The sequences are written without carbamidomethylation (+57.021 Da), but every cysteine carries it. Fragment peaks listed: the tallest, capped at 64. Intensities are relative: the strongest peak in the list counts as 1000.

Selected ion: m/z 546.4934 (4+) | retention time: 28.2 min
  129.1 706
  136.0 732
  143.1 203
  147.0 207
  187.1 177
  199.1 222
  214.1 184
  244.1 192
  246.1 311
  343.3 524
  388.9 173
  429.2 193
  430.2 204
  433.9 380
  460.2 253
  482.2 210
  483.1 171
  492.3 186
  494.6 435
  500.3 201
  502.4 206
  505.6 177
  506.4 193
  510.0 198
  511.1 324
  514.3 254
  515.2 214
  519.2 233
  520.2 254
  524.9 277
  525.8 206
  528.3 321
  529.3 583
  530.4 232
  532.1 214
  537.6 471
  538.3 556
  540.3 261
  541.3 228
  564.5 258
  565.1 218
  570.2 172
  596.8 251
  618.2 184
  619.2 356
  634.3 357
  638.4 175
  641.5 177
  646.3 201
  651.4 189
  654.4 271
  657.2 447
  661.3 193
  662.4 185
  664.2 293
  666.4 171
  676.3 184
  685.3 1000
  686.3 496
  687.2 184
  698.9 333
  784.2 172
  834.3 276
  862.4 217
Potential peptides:
* DNDDHTYSCQYVPQKQGK | 99%
Modifications: only the fixed ones
Chemical formula: C91H135N27O34S
Theoretical neutral mass: 2181.9385 Da
Intensity explained: 28%
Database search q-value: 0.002
From protein: Calponin-homology (CH) domain-containing protein (A0A913WYH0)
Taxon: Exaiptasia diaphana
Residues the ladder does not order: D1-C9, Q10-V12, P13-G17
Explained peaks:
  129.1 706 y1-H2O
  136.0 732 imm. Y
  143.1 203 ?
  147.0 207 y1
  187.1 177 y2-NH3
  199.1 222 ?
  214.1 184 ?
  244.1 192 ?
  246.1 311 ?
  343.3 524 y6^2
  388.9 173 ?
  429.2 193 ?
  430.2 204 ?
  433.9 380 ?
  460.2 253 b4 or y4
  482.2 210 ?
  483.1 171 ?
  492.3 186 ?
  494.6 435 ?
  500.3 201 ?
  502.4 206 ?
  505.6 177 ?
  506.4 193 ?
  510.0 198 ?
  511.1 324 ?
  514.3 254 ?
  515.2 214 ?
  519.2 233 ?
  520.2 254 ?
  524.9 277 ?
  525.8 206 ?
  528.3 321 ?
  529.3 583 ?
  530.4 232 ?
  532.1 214 ?
  537.6 471 ?
  538.3 556 y9^2
  540.3 261 ?
  541.3 228 ?
  564.5 258 ?
  565.1 218 ?
  570.2 172 ?
  596.8 251 ?
  618.2 184 y10^2 or b15^3
  619.2 356 ?
  634.3 357 ?
  638.4 175 ?
  641.5 177 ?
  646.3 201 ?
  651.4 189 ?
  654.4 271 ?
  657.2 447 ?
  661.3 193 ?
  662.4 185 ?
  664.2 293 ?
  666.4 171 ?
  676.3 184 ?
  685.3 1000 y6
  686.3 496 y6 M+1
  687.2 184 ?
  698.9 333 ?
  784.2 172 ?
  834.3 276 ?
  862.4 217 b14^2 or y14^2

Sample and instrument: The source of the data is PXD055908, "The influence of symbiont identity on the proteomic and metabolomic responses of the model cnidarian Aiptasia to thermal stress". Source organism: Exaiptasia diaphana. Sample details: material: host tissue fraction (symbionts removed). The sample was digested using trypsin. Recorded with HCD fragmentation (instrument: Orbitrap Fusion Lumos). Fragment m/z values are accurate only to about 0.5.